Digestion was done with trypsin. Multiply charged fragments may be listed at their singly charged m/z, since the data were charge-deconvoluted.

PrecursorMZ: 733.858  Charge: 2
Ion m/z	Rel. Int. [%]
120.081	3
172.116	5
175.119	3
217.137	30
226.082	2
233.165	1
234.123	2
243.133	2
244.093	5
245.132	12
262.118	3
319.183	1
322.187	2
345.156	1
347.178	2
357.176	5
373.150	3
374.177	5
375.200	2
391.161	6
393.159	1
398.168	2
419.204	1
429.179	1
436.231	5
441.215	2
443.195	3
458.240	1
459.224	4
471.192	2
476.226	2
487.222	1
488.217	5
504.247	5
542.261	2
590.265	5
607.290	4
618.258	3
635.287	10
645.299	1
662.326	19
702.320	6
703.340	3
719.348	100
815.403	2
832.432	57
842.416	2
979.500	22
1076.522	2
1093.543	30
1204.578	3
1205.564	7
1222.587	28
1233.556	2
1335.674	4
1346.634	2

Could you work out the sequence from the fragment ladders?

Precursor (2+) at m/z 733.858: neutral mass 1465.701 Da.

Stepping through the y ions from the C-terminus, beginning from water plus a proton (19.018):
y1 175.119: +156.101 = R
y2 322.187: +147.068 = F
y3 436.231: +114.044 = N
y5 662.326: +226.095 = maybe E + P; order not shown
y6 719.348: +57.022 = G
y7 832.432: +113.084 = L/I
y8 979.500: +147.068 = F
y9 1093.543: +114.043 = N
y10 1222.587: +129.044 = E
y11 1335.674: +113.087 = L/I
Step from the final y ion to the whole peptide (MH+): 131.03 = M

b ions read from the N-terminal end; the starting point is a proton (1.007):
b2 245.132: +244.125 = maybe F + P, or L/I + M; order not shown
b3 374.177: +129.045 = E
b4 488.217: +114.040 = N
b5 635.287: +147.070 = F

So far the sequence reads MLENFLG[226.095]NFR, with masses in place of the unread parts. I and L are not distinguished.

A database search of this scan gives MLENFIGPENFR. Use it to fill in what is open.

226.095: PE, 226.095 by calculation
The whole peptide comes to 1465.702 Da, against 1465.701 measured.

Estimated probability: 99%
Peak identities:
imm(F): 120.081
y1: 175.119
a2: 217.137
internal EN-H2O: 226.082
internal NF-CO: 234.123
internal LE: 243.133
internal EN: 244.093
b2: 245.132
internal NF: 262.118
y2: 322.187
internal LEN: 357.176
internal ENF-H2O: 373.150
b3: 374.177
internal NFI: 375.200
internal ENF: 391.161
internal GPEN: 398.168
y3-NH3: 419.204
y3: 436.231
b4-NH3: 471.192
b4: 488.217
internal LENF: 504.247
a5: 607.290
b5-NH3: 618.258
b5: 635.287
y5-NH3: 645.299
y5: 662.326
y6-NH3: 702.320
y6: 719.348
y7-NH3: 815.403
y7: 832.432
y8: 979.500
y9-NH3: 1076.522
y9: 1093.543
y10-H2O: 1204.578
y10-NH3: 1205.564
y10: 1222.587
y11: 1335.674